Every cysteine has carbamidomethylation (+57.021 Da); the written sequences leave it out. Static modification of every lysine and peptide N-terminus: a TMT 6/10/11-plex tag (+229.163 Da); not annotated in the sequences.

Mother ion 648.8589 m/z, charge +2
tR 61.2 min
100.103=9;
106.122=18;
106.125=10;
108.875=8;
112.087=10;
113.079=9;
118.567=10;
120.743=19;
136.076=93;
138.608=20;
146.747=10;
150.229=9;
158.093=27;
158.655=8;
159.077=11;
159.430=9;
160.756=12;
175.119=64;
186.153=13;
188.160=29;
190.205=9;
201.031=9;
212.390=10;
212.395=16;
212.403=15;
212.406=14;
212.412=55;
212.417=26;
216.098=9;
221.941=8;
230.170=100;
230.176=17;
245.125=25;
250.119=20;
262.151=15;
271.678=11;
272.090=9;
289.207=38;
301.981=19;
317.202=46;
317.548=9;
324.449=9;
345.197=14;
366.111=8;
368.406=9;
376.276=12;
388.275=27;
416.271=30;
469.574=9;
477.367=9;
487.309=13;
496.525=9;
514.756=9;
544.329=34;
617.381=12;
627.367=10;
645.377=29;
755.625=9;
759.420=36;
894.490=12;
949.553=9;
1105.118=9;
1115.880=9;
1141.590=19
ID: SVAGTNYISR
Chance of being right: 99%
Mods: only the fixed ones; Chemical formula: C53[13C]4H94N15[15N]O18; Intensity explained: 50%; Bonds covered: 8 of 9; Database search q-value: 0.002; Residues the ladder does not order: Y7-I8
Fragment ions: 112.087 [immonium R-NH3], 136.076 [immonium Y], 158.093 [y1-NH3], 175.119 [y1], 230.170 [cleaved tag], 245.125 [y2-NH3], 262.151 [y2], 289.207 [a1], 317.202 [b1], 388.275 [a2], 416.271 [b2], 487.309 [b3], 544.329 [b4], 617.381 [a5], 627.367 [b5-H2O], 645.377 [b5], 759.420 [b6]

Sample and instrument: Sample from Drosophila melanogaster. Experimental condition: material: whole embryos; time: 3-5 h after egg laying (post-MZT); extract: iPOND streptavidin pull-down of EdU-labelled nascent chromatin; multiplexed conditions: EdU pulse and thymidine chase replicates. Digested with trypsin. The data were collected using HCD fragmentation.